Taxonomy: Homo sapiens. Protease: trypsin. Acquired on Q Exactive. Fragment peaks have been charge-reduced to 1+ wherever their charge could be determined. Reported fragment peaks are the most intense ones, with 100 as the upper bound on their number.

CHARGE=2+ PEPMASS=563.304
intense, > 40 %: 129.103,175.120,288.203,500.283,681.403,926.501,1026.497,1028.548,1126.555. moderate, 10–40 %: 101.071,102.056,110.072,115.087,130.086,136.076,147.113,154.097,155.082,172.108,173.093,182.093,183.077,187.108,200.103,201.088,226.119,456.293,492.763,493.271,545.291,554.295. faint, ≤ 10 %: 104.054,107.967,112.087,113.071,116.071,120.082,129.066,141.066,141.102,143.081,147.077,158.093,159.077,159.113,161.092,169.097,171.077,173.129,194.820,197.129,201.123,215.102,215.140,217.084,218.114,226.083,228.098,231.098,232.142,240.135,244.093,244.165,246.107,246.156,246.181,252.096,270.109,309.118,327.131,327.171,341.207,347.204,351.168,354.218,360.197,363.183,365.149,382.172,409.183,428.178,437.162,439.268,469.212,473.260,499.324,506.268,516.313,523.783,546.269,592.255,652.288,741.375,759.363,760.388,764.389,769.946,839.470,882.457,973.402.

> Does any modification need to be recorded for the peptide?
No modification to report.

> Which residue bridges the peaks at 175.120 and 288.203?
Spacing 113.083 -> leucine or isoleucine (L/I), residue mass 113.084.

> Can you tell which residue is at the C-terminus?
R, arginine.

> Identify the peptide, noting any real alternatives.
{"QASGTPQPALR": "almost certain"}

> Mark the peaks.
y1 175.120, y2 288.203, y4 456.293, y6 681.403, y6(2+) 341.207, y8 839.470, y9 926.501, b2 200.103, y1-NH3 158.093, y4-NH3 439.268, b2-H2O 182.093, b2-NH3 183.077, b3-NH3 270.109, b4-NH3 327.131, b5-NH3 428.178, a1 101.071, a2 172.108, p-H2O(2+) 554.295, internal SGT-H2O 228.098, internal SGT 246.107, Imm-R-NH3 112.087

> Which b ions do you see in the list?
b2.

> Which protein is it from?
Pleckstrin homology-like domain family B member 2 (PHLDB2, Q86SQ0), residues 400 to 410.

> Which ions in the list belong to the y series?
y1, y2, y4, y6, y8 and y9.

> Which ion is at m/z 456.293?
That's y4 at m/z 456.293, in other words the last 4 residues (PALR), charge 1+.